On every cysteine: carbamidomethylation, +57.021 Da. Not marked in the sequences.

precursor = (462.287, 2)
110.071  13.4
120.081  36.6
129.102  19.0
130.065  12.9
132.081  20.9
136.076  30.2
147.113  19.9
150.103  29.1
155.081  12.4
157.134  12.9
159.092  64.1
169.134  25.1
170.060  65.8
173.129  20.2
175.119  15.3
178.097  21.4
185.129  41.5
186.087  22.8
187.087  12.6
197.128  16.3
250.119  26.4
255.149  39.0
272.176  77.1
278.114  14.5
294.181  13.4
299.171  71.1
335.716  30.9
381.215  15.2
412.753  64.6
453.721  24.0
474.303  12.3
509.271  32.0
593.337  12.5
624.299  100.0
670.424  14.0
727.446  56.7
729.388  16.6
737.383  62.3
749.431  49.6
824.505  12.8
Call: VPGPVVSLR
Conf.: 99%
Molecular formula: C42H74N12O11 | Calculated monoisotopic mass: 922.5600 Da | Intensity explained: 20% | Bonds covered: 5 of 8 | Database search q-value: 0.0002 | Residues the ladder does not order: P4-V5, V6-L8
Interpreted peaks:
- a2, 169.134
- y1, 175.119
- b2, 197.128
- y6²⁺, 335.716
- y8²⁺, 412.753
- y4, 474.303
- y6, 670.424
- y7, 727.446
- y8, 824.505

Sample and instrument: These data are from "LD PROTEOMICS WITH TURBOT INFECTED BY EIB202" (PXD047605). The specimen is from Scophthalmus maximus. Sample conditions: material: liver lipid droplets; time: 48 hours post-injection; treatment: PBS injection (control). The digest was prepared with trypsin. The peptide ions were fragmented by HCD; the mass spectrometer was Q Exactive HF.